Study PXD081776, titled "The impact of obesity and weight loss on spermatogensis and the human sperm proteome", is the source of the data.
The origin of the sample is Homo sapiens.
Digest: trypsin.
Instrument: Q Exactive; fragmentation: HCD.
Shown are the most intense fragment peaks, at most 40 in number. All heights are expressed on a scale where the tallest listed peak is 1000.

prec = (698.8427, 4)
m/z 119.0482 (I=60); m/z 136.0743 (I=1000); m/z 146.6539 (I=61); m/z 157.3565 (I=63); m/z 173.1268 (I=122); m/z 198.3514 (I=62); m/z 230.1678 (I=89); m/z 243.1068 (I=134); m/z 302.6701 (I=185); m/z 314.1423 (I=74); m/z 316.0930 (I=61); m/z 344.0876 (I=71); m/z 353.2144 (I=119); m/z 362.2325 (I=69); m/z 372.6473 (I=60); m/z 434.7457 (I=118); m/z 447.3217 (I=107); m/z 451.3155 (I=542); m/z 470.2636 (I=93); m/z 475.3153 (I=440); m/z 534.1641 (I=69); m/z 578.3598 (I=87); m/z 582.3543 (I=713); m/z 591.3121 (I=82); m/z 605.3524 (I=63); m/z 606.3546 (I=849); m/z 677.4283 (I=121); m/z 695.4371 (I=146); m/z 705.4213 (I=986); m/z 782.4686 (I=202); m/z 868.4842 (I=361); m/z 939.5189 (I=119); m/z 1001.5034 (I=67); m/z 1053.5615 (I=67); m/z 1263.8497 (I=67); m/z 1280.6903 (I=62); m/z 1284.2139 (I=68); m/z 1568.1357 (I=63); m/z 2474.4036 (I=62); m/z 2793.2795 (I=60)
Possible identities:
- [TMTpro]-GLMVYANQVAS[Phospho]DM[Oxidation]MVSLMK[TMTpro] (confidence 50%)
- [TMTpro]-GLMVYANQVAS[Phospho]DMM[Oxidation]VSLMK[TMTpro] (confidence 50%)
The site of the modification is ambiguous.
Protein match: A-kinase anchor protein 4 (AKAP4, Q5JQC9); Protein positions: 332-350; Taxon: Homo sapiens; Observed mass: 2791.342 Da
Interpreted peaks (first sequence): y1 +K[TMTpro] (451.3155) | y2 +M (582.3543) | y3 +L (695.4371) | y4 +S (782.4686) | b1 +[TMTpro]-G (362.2325) | b2 +L (475.3153) | b3 +M (606.3546) | b4 +V (705.4213) | b5 +Y (868.4842) | b6 +A (939.5189) | b7 +N (1053.5615) | b9 +QV (1280.6903) | y3-H2O (677.4283) | a2 (447.3217) | a3 (578.3598) | internal NQ (243.1068) | internal ANQ (314.1423) | Imm-Y (136.0743)